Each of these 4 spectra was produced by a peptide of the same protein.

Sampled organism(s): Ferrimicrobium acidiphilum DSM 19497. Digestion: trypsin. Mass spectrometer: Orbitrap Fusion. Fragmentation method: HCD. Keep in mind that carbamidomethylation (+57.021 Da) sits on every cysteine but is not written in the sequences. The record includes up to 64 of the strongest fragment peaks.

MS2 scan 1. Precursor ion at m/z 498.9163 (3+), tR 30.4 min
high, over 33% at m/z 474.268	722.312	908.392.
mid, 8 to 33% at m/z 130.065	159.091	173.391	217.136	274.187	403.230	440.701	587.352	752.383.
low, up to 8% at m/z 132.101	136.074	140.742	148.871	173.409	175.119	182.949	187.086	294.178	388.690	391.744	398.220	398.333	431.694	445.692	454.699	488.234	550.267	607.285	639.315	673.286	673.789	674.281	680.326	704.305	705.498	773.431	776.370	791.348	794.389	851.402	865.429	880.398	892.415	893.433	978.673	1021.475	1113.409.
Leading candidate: YRTEGDWLAEVR (99%)
Assigned peaks:
* 136.074 = imm Y
* 159.091 = imm W
* 175.119 = y1
* 274.187 = y2
* 294.178 = y5++
* 403.230 = y3
* 445.692 = b7-H2O++
* 454.699 = b7++
* 474.268 = y4
* 550.267 = b4
* 587.352 = y5
* 607.285 = b5
* 704.305 = b6-H2O
* 722.312 = b6
* 773.431 = y6
* 880.398 = a7
* 908.392 = b7
* 1021.475 = b8

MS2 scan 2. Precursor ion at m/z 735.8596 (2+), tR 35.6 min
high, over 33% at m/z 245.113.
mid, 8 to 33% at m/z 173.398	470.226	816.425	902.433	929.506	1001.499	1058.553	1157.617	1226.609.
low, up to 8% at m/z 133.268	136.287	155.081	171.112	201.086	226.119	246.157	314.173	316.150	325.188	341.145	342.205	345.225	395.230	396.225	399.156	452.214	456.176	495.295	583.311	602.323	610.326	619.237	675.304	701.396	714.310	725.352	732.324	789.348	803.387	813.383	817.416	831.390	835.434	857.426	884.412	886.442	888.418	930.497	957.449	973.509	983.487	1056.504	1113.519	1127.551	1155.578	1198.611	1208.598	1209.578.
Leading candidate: VAVGPGEDYLPGAPE (99%)
Assigned peaks:
* 155.081 = int. GP
* 171.112 = b2
* 226.119 = int. PGA
* 245.113 = y2
* 316.150 = y3
* 325.188 = int. AVGP
* 341.145 = int. GPGE
* 399.156 = int. PGED
* 452.214 = y5-H2O
* 470.226 = y5
* 583.311 = y6
* 610.326 = b7
* 675.304 = int. PGEDYL
* 725.352 = b8
* 888.418 = b9
* 973.509 = a10
* 983.487 = b10-H2O
* 1001.499 = b10
* 1155.578 = b12
* 1198.611 = a13
* 1208.598 = b13-H2O
* 1226.609 = b13

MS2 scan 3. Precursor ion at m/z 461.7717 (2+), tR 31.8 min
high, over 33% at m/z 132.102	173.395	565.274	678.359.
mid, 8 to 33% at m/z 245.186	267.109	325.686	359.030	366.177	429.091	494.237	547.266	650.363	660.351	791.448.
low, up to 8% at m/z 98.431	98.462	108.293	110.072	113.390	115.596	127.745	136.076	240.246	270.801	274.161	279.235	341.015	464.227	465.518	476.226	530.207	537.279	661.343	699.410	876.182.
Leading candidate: EHVQAIIL (99%)
Assigned peaks:
* 110.072 = imm H
* 132.102 = y1
* 245.186 = y2
* 267.109 = b2
* 366.177 = b3
* 476.226 = b4-H2O
* 494.237 = b4
* 537.279 = a5
* 547.266 = b5-H2O
* 565.274 = b5
* 650.363 = a6
* 660.351 = b6-H2O
* 678.359 = b6
* 791.448 = b7

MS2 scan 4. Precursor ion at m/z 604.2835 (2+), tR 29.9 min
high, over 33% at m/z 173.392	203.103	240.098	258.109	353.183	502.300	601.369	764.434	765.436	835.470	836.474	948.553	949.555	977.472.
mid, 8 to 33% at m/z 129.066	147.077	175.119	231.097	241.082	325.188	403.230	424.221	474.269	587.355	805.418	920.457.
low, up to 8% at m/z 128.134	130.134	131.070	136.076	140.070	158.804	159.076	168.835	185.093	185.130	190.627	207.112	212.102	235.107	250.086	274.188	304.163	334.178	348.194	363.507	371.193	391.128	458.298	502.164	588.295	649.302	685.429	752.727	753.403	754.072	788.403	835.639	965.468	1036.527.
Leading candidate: TEGDW[+31.9898]LAEVR (90%)
Assigned peaks:
* 175.119 = y1
* 203.103 = a2
* 231.097 = b2
* 274.188 = y2
* 391.128 = int. GDW[+31.9898]
* 403.230 = y3
* 474.269 = y4
* 587.355 = y5
* 788.403 = y6-NH3
* 805.418 = y6
* 920.457 = y7
* 977.472 = y8

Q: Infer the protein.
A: cysteine-S-conjugate beta-lyase (patB, A0A0D8FX10).

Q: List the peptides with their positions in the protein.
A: EHVQAIIL (161-168), YRTEGDWLAEVR (283-294), TEGDWLAEVR (285-294), VAVGPGEDYLPGAPE (348-362).

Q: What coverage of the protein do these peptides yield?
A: Covered residues: 35/389 (9%).